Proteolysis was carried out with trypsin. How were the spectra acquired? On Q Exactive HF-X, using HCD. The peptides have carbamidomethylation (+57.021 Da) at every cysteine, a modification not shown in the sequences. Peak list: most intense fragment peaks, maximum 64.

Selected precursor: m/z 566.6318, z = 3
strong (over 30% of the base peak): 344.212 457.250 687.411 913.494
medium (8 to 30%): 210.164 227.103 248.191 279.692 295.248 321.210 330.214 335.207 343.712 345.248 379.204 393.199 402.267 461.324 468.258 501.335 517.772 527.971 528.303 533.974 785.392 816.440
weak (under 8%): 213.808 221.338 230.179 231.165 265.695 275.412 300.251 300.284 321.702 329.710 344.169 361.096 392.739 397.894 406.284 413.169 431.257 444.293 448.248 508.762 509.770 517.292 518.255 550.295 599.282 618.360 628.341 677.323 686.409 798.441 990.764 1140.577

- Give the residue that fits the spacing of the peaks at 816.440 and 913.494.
  The gap equals 97.054 and corresponds to proline (P), which has a residue mass of 97.053.

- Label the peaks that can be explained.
  227.103 is PE internal, 230.179 is y(2)-H2O+, 231.165 is y(2)-NH3+, 248.191 is y(2)+, 279.692 is b(5)-H3PO4++, 295.248 is b(2)+, 344.212 is b(6)-H3PO4++, 345.248 is y(3)+, 392.739 is b(7)-H3PO4++, 393.199 is b(6)++, 402.267 is y(4)+, 413.169 is EPEG internal, 448.248 is y(9)-H2O++, 457.250 is y(9)++, 461.324 is b(4)-H3PO4+, 501.335 is y(5)+, 533.974 is p-H3PO4+++, 550.295 is b(10)-H3PO4++, 599.282 is b(10)++, 628.341 is b(12)-H3PO4++, 677.323 is b(12)++, 785.392 is b(6)+, 798.441 is y(8)-H2O+, 816.440 is y(8)+, 913.494 is y(9)+

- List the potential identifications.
  R(+6.02)K(+4.03)PS(+79.97)PEPEGEVGPPK(+4.03)
Reliability: very strong

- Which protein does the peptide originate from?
  Interferon regulatory factor 2-binding protein 2 (IRF2BP2, Q7Z5L9), residues 357 to 371.

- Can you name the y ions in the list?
  y2, y3, y4, y5, y8 and y9.

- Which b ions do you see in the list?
  b2, b6, b10 and b12.

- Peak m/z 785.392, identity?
  The ion observed at m/z 785.392 is b(6)+. It represents the first 6 residues (RKPSPE), charge 1+.